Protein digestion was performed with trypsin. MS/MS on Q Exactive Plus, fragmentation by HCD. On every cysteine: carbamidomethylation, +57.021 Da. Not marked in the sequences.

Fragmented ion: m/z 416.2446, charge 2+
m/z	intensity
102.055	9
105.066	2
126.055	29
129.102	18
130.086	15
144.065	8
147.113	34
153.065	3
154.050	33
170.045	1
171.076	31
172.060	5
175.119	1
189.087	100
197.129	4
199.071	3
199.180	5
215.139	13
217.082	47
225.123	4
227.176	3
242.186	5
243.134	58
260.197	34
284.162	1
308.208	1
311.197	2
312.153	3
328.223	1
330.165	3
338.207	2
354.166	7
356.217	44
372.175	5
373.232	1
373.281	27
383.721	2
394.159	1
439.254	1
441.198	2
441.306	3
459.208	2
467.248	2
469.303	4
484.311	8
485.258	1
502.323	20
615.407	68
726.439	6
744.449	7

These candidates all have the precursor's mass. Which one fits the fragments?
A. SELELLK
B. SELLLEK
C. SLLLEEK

Option A.

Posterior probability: 95%
Ions assigned: 189.087 -> a_2, 615.407 -> y_5, 243.134 -> int(EL), 217.082 -> b_2, 356.217 -> int(LEL), 260.197 -> y_2, 147.113 -> y_1, 373.281 -> y_3, 502.323 -> y_4, 129.102 -> y_1-H2O, 130.086 -> y_1-NH3, 215.139 -> int(EL-CO), 102.055 -> Imm-E, 484.311 -> y_4-H2O, 354.166 -> int(ELE-H2O), 744.449 -> y_6, 726.439 -> y_6-H2O, 372.175 -> int(ELE), 242.186 -> y_2-H2O, 199.180 -> int(LL-CO), 225.123 -> int(EL-H2O), 469.303 -> int(LELL), 227.176 -> int(LL), 330.165 -> b_3, 312.153 -> b_3-H2O, 199.071 -> b_2-H2O, 459.208 -> b_4, 441.198 -> b_4-H2O, 338.207 -> int(LEL-H2O), 485.258 -> int(ELEL), 308.208 -> y_5(2+)